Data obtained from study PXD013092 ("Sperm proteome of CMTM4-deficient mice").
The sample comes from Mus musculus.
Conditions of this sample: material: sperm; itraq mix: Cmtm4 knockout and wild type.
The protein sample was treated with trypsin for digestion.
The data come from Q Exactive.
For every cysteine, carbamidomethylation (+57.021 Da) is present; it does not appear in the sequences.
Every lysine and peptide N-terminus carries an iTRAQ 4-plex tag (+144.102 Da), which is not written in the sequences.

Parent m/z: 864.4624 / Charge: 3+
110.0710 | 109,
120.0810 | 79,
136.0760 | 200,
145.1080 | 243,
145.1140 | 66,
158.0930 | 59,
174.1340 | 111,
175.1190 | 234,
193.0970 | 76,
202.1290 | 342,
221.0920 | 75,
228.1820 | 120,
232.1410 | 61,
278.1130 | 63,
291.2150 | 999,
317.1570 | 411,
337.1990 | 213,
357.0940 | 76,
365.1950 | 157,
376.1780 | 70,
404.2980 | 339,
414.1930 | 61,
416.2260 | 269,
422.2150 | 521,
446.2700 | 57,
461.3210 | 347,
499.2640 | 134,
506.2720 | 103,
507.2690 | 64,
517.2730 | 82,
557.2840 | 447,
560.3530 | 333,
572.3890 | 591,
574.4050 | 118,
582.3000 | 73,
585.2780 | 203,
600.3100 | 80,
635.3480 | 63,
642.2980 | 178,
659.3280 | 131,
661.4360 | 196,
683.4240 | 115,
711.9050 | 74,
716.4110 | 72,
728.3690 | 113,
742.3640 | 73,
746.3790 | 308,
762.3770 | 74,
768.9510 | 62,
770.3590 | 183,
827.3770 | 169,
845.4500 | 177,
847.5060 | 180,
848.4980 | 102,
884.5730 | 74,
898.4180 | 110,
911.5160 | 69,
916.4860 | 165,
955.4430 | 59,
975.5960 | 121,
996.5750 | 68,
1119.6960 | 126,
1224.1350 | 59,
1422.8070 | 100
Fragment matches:
mz,ion
291.2150,y1 +K
404.2980,y2 +I
461.3210,y3 +G
574.4050,y4 +L
661.4360,y5 +S
847.5060,y7 +GE
1119.6960,y8 +K
560.3530,y8^2+
1422.8070,y11 +STD
711.9050,y11^2+
911.5160,y16^2+
202.1290,b1 +G
365.1950,b2 +Y
422.2150,b3 +G
585.2780,b4 +Y
642.2980,b5 +G
770.3590,b6 +Q
827.3770,b7 +G
898.4180,b8 +A
955.4430,b9 +G
174.1340,a1
337.1990,a2
557.2840,a4
742.3640,a6
193.0970,int. YG-CO
221.0920,int. YG
278.1130,int. GYG
136.0760,Y immonium
145.1080,tag ion
Interpretation: GYGYGQGAGTLSTDKGESLGIK [0.99]
Formula: C105[13C]9H183N28[15N]3O37
Mass error: +1.9 ppm
Cleavages seen: 17 of 21
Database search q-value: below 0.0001
Protein match: Cysteine and glycine-rich protein 1 (Csrp1, P97315)
Residues: 70-91
Taxon: Mus musculus
Observed mass: 2590.365 Da